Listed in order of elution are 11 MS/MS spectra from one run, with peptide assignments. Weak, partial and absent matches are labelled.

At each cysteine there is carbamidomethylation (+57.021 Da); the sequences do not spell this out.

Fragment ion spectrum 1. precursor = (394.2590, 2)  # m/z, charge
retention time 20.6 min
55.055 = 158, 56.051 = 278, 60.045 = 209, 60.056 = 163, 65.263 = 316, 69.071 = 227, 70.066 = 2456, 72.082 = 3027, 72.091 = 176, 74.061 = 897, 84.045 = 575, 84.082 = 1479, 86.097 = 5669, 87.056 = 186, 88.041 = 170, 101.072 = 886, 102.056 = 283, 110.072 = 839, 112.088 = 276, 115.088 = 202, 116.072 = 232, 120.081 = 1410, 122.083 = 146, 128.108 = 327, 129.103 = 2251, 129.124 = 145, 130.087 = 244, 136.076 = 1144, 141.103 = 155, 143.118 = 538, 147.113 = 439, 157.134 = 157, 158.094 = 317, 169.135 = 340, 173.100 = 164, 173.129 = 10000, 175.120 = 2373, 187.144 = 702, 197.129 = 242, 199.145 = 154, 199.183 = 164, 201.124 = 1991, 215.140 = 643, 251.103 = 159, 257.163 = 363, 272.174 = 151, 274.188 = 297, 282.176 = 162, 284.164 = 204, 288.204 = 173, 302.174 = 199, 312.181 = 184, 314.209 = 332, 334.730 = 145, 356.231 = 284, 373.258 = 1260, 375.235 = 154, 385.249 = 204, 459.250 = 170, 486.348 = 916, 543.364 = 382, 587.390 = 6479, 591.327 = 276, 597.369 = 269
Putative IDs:
#1 TVTIVVR [65%]
#2 something unlisted [35%]
Observed mass: 786.503 Da
Fragment annotation:
72.082	Imm-V
74.061	a1
86.097	Imm-L/I
112.088	Imm-R-NH3
158.094	y1-NH3
173.129	a2
175.120	y1
187.144	int TI-CO
197.129	int TI-H2O
199.145	int VV
201.124	b2
215.140	int TI
257.163	y2-NH3
274.188	y2
284.164	b3-H2O
302.174	b3
314.209	int VTI
334.730	y6-H2O++
356.231	y3-NH3
373.258	y3
385.249	precursor-H2O++
587.390	y5

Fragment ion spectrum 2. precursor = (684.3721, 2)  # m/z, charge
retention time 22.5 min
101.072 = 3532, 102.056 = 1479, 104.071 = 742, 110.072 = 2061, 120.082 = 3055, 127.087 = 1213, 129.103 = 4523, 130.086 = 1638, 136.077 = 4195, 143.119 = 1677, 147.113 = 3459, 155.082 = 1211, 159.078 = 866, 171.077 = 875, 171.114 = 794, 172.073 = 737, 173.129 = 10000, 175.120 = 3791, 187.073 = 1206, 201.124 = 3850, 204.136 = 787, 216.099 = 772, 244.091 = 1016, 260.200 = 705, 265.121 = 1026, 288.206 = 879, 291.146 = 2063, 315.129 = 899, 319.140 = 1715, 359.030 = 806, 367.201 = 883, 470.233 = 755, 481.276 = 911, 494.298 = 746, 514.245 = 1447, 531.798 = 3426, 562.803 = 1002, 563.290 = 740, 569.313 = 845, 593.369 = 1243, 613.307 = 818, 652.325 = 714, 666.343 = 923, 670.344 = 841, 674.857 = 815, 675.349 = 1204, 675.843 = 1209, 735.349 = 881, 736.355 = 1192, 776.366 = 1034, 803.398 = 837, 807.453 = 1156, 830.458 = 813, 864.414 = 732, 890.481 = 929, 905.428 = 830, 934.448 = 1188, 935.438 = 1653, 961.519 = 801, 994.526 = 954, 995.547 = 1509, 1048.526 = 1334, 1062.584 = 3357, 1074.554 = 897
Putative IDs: not identified
Observed mass: 1366.730 Da

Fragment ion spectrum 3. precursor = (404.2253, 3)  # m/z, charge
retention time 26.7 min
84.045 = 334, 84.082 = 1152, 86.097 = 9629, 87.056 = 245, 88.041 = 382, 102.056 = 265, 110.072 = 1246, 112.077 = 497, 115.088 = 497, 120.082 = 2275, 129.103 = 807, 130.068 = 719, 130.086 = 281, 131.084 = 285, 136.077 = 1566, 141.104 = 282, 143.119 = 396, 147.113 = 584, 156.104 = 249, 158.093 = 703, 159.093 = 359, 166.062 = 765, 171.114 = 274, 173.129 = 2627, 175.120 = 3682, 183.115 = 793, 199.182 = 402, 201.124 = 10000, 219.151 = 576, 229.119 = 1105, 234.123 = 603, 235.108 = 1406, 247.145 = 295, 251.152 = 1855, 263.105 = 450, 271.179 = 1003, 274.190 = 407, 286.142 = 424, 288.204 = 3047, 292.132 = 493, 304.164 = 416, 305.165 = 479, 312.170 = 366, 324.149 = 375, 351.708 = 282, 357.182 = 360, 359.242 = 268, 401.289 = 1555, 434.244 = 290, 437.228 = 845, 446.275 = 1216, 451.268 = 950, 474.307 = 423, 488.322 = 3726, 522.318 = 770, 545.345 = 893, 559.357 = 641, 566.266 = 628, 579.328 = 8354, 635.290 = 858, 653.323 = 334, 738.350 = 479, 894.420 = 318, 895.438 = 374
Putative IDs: none found
Observed mass: 1209.654 Da

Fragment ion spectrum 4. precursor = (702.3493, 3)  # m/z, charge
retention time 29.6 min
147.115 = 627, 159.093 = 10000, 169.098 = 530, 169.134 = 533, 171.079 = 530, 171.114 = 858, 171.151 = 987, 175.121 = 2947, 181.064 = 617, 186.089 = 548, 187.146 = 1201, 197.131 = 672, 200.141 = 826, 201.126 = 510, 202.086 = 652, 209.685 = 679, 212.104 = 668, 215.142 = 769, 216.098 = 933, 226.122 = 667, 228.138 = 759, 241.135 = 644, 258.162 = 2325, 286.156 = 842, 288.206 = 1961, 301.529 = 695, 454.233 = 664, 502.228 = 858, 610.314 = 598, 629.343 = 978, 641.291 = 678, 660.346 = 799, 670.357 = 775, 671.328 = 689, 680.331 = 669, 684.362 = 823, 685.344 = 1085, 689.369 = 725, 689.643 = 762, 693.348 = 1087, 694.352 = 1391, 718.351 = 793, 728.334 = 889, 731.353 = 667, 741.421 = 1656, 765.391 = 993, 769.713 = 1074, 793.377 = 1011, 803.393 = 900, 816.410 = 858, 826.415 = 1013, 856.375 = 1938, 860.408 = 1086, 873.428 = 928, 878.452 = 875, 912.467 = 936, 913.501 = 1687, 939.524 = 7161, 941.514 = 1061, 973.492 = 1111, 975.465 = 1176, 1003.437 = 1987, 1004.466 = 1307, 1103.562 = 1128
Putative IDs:
#1 HVQM[+15.9949]ESQFYPTPNEIIR [90%]
Modified residues: oxidation on M4
Observed mass: 2104.026 Da
Fragment annotation:
175.121	y1
288.206	y2
454.233	int PNEI
502.228	b8++
641.291	b5
689.369	y11++
741.421	y6
856.375	b7
939.524	y8
975.465	y16-H2O++
1003.437	b8

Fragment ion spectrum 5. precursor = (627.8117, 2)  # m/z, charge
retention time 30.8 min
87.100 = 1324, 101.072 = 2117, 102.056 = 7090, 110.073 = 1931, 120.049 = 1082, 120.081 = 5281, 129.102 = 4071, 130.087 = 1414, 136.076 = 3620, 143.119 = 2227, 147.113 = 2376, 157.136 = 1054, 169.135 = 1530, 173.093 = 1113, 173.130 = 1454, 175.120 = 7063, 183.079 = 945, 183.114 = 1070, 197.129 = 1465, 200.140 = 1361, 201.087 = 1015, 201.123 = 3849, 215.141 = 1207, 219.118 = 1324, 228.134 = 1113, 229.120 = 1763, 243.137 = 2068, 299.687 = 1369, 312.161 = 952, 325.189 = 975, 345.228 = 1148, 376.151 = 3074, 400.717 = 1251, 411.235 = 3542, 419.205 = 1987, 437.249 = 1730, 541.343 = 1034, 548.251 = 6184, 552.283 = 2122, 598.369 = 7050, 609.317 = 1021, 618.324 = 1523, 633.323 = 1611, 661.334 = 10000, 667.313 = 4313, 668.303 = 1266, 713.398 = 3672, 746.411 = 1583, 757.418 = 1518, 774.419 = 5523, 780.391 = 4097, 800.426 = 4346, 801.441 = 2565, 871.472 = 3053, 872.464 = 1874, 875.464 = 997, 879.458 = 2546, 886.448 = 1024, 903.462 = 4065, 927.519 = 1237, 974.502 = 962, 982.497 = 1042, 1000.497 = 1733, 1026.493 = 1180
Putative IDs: unassigned
Observed mass: 1253.609 Da

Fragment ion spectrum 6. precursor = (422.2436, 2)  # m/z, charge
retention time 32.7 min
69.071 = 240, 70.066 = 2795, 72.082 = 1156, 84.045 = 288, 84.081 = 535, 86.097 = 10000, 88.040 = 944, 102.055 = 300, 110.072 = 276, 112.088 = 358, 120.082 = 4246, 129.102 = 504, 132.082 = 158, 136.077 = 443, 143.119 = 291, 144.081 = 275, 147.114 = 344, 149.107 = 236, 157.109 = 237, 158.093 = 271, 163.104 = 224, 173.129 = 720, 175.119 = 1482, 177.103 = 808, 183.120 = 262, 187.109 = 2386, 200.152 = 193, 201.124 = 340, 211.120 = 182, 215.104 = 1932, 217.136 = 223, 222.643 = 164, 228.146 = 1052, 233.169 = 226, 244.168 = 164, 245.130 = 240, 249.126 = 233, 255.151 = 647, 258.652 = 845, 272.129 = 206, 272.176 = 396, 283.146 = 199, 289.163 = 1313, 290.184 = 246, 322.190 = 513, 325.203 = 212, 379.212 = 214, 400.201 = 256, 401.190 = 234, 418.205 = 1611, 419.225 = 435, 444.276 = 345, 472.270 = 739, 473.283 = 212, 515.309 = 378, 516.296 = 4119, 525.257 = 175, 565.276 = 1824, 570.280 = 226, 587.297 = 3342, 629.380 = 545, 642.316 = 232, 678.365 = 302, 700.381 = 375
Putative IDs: not identified
Observed mass: 842.473 Da
A peptide near this m/z would explain some peaks: RAPFDLFENR [z=3] - y1 175.119, b2 228.146, y2 289.163, y3 418.205, b4 472.270, y4 565.276, b5 587.297, b6 700.381

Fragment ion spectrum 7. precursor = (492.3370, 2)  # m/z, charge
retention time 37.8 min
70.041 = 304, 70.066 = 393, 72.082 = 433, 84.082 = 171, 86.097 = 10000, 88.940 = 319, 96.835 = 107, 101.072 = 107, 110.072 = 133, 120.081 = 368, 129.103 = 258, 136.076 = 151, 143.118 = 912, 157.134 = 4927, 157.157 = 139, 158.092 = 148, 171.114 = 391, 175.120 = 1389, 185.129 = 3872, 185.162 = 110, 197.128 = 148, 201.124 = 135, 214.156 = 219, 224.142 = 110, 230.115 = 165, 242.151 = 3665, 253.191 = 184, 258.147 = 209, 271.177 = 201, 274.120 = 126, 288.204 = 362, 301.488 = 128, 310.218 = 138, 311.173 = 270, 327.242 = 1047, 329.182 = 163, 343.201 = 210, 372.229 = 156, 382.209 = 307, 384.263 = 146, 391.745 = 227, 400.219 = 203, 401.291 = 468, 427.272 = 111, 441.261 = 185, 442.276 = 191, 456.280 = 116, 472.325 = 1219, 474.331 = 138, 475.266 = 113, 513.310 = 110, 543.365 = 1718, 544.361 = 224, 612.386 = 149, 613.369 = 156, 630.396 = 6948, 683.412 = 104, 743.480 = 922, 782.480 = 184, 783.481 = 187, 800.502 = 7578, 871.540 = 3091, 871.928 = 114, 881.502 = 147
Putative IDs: no peptide assigned
Observed mass: 982.659 Da
A peptide near this m/z would explain some peaks: LAGLSAALLR [z=2] - y1 175.120, b2 185.129, b3 242.151, y2 288.204, y4 472.325, y5 543.365, y6 630.396, y7 743.480, y8 800.502, y9 871.540

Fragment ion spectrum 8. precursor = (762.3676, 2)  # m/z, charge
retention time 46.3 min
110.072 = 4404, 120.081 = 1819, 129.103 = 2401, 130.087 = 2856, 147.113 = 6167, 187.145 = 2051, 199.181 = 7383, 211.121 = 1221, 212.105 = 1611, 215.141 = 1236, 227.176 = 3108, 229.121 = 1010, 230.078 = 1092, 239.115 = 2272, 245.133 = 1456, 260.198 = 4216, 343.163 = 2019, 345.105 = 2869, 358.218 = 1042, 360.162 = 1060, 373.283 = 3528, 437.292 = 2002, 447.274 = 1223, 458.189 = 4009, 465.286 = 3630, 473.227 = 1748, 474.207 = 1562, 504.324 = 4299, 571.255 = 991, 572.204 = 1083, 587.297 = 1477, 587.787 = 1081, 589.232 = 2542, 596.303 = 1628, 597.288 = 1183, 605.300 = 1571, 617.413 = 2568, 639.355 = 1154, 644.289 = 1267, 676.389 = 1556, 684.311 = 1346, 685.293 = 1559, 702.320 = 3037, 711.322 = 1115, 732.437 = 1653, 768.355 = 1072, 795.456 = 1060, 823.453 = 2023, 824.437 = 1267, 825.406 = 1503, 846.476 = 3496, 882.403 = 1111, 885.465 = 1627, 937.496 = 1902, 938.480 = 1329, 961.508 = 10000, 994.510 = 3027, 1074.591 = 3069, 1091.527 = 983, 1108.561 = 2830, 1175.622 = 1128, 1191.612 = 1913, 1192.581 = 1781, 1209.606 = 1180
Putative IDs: unknown
Observed mass: 1522.721 Da
A peptide near this m/z would explain some peaks: IITHPNFNGNTLDNDIMLIK [z=3] - y1 147.113, b2 227.176, y2 260.198, y3 373.283, y4 504.324, y6 732.437, y7 846.476, y8 961.508, b9 994.510, y9 1074.591, b10 1108.561, b11 1209.606

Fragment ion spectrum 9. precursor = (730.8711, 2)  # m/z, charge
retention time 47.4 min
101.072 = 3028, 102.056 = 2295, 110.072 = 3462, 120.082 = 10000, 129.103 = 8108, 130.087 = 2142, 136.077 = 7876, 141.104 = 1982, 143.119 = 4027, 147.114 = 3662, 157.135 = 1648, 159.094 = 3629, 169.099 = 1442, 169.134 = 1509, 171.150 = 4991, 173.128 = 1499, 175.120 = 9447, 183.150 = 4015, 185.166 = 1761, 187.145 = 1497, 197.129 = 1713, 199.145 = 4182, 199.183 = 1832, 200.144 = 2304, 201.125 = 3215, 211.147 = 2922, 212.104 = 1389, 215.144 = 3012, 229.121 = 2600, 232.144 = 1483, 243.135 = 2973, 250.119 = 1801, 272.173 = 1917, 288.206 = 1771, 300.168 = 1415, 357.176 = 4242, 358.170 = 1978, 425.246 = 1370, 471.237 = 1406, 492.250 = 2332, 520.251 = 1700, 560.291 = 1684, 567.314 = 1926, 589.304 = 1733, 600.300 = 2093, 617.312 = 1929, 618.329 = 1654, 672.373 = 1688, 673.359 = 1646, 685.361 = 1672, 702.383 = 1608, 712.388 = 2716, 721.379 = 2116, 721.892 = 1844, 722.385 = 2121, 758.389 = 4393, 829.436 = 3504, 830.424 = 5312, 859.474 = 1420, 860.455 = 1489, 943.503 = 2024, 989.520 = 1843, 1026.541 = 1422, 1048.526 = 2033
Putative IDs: not identified
Observed mass: 1459.728 Da

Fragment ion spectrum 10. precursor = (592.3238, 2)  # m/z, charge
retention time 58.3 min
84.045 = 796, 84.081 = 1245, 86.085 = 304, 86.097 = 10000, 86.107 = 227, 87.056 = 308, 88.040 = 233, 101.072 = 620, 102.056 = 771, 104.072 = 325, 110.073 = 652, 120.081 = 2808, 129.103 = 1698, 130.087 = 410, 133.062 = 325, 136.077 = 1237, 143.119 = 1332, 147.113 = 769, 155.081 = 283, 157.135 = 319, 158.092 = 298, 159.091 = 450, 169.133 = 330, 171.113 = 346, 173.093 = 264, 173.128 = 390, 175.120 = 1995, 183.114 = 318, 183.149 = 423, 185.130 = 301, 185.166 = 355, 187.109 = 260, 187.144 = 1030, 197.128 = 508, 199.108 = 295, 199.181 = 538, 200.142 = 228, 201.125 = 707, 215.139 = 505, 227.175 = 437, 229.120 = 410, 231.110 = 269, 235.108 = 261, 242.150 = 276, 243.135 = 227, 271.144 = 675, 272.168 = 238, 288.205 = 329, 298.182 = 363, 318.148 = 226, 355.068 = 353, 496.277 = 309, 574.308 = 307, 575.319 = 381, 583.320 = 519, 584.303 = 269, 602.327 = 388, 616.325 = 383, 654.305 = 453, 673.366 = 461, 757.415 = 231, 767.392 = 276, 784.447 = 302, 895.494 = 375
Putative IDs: no reliable match
Observed mass: 1182.633 Da

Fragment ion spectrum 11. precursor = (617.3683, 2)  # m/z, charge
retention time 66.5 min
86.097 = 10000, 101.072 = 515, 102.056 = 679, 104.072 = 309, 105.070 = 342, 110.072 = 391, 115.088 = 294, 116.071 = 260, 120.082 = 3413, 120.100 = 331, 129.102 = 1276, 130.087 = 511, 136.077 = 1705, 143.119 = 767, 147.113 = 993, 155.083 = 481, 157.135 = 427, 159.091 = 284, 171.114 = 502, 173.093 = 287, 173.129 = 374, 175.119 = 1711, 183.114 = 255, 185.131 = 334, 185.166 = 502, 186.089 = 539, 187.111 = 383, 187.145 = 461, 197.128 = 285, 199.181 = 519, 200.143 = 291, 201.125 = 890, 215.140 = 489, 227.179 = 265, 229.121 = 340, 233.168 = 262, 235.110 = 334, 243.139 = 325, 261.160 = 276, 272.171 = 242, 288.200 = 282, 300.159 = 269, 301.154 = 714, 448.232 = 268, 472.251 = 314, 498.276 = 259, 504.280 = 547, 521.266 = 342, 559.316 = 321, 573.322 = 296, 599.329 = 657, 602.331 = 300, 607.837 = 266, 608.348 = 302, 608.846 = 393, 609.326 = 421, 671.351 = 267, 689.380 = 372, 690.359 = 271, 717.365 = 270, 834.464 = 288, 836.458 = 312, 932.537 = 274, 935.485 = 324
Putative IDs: not identified
Observed mass: 1232.722 Da

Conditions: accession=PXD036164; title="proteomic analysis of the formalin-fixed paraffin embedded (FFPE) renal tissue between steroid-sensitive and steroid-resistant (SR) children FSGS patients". Sample source (organism): Homo sapiens. Pediatric focal segmental glomerulosclerosis patients were compared by steroid response to find proteins and pathways linked to steroid resistance. Formalin-fixed paraffin-embedded renal biopsies from steroid-sensitive and steroid-resistant patients were profiled by label-free LC-MS/MS proteomics. Recorded for this sample: material: kidney biopsy, formalin-fixed paraffin-embedded; clinical group: focal segmental glomerulosclerosis (children). Peptides were produced with trypsin as the protease. Instrument = Q Exactive HF; fragmentation = HCD.